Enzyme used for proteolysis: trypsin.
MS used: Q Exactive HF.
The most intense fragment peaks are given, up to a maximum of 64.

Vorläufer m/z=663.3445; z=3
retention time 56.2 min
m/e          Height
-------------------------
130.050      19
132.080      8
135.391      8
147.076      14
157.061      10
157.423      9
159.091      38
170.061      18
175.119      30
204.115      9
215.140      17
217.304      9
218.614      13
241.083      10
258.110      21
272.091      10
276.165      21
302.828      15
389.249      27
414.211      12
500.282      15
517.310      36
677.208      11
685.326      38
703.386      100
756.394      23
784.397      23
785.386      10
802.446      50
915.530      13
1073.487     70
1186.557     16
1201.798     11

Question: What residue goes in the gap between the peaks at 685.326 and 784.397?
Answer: Measured gap 99.071 versus residue mass 99.068: a match to valine (V).

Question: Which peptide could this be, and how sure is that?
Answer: (ac)-AAERTNVSSDLVWQITR (0.99)

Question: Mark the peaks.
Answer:
* 703.39 = y5
* 1073.49 = b10
* 802.45 = y6
* 685.33 = b6
* 159.09 = Imm-W
* 517.31 = y4
* 175.12 = y1
* 389.25 = y3
* 784.40 = b7
* 756.39 = a7
* 276.17 = y2
* 215.14 = internal-IT
* 1186.56 = b11
* 500.28 = y4-NH3
* 915.53 = y7
* 414.21 = internal-VWQ

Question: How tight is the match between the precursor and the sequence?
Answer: Calc. m/z 663.3447, error -0.3 ppm.